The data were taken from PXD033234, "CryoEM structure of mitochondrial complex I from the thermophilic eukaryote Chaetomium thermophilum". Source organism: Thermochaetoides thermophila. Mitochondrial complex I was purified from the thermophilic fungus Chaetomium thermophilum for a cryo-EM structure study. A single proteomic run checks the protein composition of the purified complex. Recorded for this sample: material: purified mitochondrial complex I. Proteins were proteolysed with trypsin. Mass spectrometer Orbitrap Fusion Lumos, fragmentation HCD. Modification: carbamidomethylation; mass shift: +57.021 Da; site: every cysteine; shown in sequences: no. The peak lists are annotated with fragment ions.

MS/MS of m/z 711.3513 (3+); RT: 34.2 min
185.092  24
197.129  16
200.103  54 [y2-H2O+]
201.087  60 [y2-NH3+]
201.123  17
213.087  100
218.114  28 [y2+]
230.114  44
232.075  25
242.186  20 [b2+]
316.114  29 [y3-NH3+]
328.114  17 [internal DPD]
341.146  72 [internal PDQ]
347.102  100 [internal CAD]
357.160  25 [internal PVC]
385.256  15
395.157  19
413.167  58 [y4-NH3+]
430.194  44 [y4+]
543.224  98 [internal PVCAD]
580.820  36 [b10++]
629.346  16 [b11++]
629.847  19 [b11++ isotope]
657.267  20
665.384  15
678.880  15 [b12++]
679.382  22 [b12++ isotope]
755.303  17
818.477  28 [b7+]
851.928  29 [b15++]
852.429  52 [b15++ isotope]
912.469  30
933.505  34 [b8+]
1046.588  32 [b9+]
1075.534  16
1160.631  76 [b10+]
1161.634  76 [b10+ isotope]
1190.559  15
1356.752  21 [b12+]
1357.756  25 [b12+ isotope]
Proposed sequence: LKEKYGVDINPVCADPDQA
Confidence: 99%
Molecular formula: C92H146N24O32S; Monoisotopic mass: 2131.0256 Da; Backbone bonds with an ion: 9 of 18; Precursor neutral mass: 2131.032 Da; Stretches of unproven order: L1-K2, E3-V7, C13-D15, P16-D17, Q18-A19